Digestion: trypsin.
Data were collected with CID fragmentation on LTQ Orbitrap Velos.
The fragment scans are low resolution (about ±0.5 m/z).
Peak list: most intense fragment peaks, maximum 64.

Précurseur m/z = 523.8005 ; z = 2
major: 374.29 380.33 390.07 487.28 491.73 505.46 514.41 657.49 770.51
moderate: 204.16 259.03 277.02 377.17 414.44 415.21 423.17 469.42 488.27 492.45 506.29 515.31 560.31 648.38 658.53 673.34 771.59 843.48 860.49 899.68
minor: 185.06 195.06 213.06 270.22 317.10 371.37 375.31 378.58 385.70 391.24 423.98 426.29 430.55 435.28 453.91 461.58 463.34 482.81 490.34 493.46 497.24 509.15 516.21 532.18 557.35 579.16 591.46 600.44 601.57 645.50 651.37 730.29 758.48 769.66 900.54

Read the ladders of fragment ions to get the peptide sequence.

The uncharged mass of the precursor at m/z 523.8005 (2+) is 1045.586 Da.

The y ladder begins at 19.018 (water plus a proton) and is read from the C-terminus:
y2 204.16: +185.14 = a gap that may be A + N, or G + K/Q (this step gives no order)
y3 317.10: +112.94 = L/I
y4 374.29: +57.19 = G
y5 487.28: +112.99 = L/I
y6 600.44: +113.16 = L/I
y7 657.49: +57.05 = G
y8 770.51: +113.02 = L/I
y9 899.68: +129.17 = E
From the end of the y ladder to the whole peptide (MH+): 146.91 = a gap consistent with F, or M(+15.99)

The b-ion series, read from the N-terminus, with a start of 1.007 (one proton):
b2 277.02: +276.01 = a gap that may be E + F, or E + M(+15.99), or L/I + Y (this step gives no order)
b3 390.07: +113.05 = L/I
b5 560.31: +170.24 = a gap that may be A + V, or G + L/I (this step gives no order)
b6 673.34: +113.03 = L/I
b8 843.48: +170.14 = a gap that may be A + V, or G + L/I (this step gives no order)
b9 900.54: +57.06 = G
Gap from the last b ion to MH+ - H2O: 128.04 = K/Q

Reading, N- to C-terminus: {146.91}ELGLLGLG(K/Q) (unresolved stretches are given as masses). Leu and Ile weigh the same, so both are written L.

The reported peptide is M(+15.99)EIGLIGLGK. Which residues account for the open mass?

146.91 Da is M(+15.99), whose residues add up to 147.035.
Total: 1045.584 Da calculated, 1045.586 Da from the precursor.

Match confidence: 99%
Ion assignments: 657.49 is y7, 770.51 is y8, 390.07 is b3, 514.41 is prec-H2O++, 487.28 is y5, 374.29 is y4, 658.53 is y7 M+1, 277.02 is b2, 771.59 is y8 M+1, 259.03 is b2-H2O, 843.48 is b8, 673.34 is b6, 204.16 is y2, 488.27 is y5 M+1, 560.31 is b5, 899.68 is y9, 391.24 is b3 M+1, 600.44 is y6, 375.31 is y4 M+1, 900.54 is b9, 317.10 is y3